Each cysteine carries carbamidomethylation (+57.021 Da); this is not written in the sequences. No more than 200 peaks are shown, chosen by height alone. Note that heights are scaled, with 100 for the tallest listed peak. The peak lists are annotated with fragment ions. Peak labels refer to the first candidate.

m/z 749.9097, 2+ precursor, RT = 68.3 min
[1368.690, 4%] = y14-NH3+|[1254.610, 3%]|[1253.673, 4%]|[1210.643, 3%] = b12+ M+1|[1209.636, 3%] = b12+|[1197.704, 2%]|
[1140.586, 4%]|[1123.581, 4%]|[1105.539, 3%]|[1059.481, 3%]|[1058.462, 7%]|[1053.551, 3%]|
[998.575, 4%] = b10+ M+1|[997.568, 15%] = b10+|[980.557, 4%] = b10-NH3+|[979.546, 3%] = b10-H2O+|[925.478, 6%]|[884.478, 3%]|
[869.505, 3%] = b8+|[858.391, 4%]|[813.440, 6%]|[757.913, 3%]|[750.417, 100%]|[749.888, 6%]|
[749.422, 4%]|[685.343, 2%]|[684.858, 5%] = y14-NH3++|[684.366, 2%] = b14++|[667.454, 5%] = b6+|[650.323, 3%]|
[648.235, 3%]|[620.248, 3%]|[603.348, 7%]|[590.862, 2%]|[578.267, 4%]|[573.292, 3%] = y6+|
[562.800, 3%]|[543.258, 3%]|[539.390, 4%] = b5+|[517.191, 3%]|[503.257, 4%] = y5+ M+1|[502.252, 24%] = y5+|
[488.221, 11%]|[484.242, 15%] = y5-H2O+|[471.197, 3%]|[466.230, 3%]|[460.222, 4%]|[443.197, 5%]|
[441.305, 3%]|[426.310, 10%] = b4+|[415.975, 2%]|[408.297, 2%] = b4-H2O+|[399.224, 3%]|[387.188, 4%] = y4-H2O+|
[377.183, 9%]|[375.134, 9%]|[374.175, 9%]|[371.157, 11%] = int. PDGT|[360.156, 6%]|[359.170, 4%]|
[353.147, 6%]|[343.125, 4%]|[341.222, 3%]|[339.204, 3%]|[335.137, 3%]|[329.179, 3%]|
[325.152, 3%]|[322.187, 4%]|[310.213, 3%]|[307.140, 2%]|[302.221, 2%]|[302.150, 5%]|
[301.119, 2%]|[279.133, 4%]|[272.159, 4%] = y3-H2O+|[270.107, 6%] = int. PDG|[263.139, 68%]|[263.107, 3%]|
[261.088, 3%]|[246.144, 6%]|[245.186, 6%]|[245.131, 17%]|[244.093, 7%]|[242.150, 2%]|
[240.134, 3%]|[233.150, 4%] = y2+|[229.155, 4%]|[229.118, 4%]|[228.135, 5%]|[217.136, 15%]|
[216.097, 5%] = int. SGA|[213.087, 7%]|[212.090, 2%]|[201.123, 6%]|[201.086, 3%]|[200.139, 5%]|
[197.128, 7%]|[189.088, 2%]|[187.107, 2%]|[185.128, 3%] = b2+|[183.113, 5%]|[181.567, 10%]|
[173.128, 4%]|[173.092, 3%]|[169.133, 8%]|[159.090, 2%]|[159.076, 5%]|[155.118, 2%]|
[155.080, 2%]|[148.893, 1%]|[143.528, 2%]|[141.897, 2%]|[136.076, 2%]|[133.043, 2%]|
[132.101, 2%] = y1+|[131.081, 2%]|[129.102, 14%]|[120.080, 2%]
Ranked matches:
* LAKLLQDSGAPDGTL | 99%
Modified residues: none; Molecular formula: C65H111N17O23; Calculated mass: 1497.8039 Da; Share of listed intensity explained: 21%; Backbone bonds with an ion: 10 of 14; From protein: Methylmalonate-semialdehyde/malonate-semialdehyde dehydrogenase [acylating], mitochondrial (ALDH6A1, Q02252)

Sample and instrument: The sample under study is from Homo sapiens. The peptides result from digestion with chymotrypsin. Instrument and fragmentation method: Orbitrap Eclipse, HCD.